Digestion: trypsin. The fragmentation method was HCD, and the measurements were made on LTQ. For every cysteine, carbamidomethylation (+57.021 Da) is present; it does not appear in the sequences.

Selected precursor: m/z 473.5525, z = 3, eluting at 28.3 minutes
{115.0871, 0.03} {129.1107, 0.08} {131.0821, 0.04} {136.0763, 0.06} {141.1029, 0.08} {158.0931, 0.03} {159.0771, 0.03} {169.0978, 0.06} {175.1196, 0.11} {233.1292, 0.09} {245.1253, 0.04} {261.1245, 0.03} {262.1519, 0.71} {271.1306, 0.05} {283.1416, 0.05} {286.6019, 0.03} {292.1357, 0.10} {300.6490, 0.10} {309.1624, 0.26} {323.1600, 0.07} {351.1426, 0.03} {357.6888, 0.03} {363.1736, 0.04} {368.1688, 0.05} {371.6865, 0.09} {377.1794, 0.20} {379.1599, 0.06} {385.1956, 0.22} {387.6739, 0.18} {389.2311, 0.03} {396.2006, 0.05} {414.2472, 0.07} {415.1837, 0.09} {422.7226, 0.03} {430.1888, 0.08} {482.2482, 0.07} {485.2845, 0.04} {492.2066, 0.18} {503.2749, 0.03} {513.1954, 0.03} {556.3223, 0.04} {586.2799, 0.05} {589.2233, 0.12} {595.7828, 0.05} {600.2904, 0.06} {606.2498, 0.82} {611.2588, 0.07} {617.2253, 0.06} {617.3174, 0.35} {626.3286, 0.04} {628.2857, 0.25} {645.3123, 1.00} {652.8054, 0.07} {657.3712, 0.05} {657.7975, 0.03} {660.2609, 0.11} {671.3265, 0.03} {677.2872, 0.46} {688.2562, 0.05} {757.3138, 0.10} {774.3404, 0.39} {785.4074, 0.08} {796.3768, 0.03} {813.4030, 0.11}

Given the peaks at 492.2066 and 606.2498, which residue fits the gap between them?
Gap 114.0432: asparagine (N), residue mass 114.0429.

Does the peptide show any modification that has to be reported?
No modifications to list.

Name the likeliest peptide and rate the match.
NNRPYPANDDSR
Match confidence: 0.99

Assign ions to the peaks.
175.1196 -> y1 +R; 262.1519 -> y2 +S; 377.1794 -> y3 +D; 492.2066 -> y4 +D; 606.2498 -> y5 +N; 677.2872 -> y6 +A; 774.3404 -> y7 +P; 387.6739 -> y7^2; 595.7828 -> y10^2 +RPY; 652.8054 -> y11^2 +N; 385.1956 -> b3 +NNR; 482.2482 -> b4 +P; 645.3123 -> b5 +Y; 323.1600 -> b5^2; 371.6865 -> b6^2 +P; 813.4030 -> b7 +A; 158.0931 -> y1-17; 245.1253 -> y2-17; 589.2233 -> y5-17; 660.2609 -> y6-17; 757.3138 -> y7-17; 379.1599 -> y7-17^2; 368.1688 -> b3-17; 628.2857 -> b5-17; 363.1736 -> b6-17^2; 796.3768 -> b7-17; 617.3174 -> a5; 785.4074 -> a7; 141.1029 -> int(PA-28); 169.0978 -> int(PA); 233.1292 -> int(PY-28); 261.1245 -> int(PY); 283.1416 -> int(PAN); 513.1954 -> int(PANDD); 136.0763 -> immonium Y
Further peaks fit a co-eluting peptide: SAETAAPAAR, 2+, precursor 472.74. Ions: 159.0771 -> b2; 414.2472 -> y4; 485.2845 -> y5; 556.3223 -> y6; 657.3712 -> y7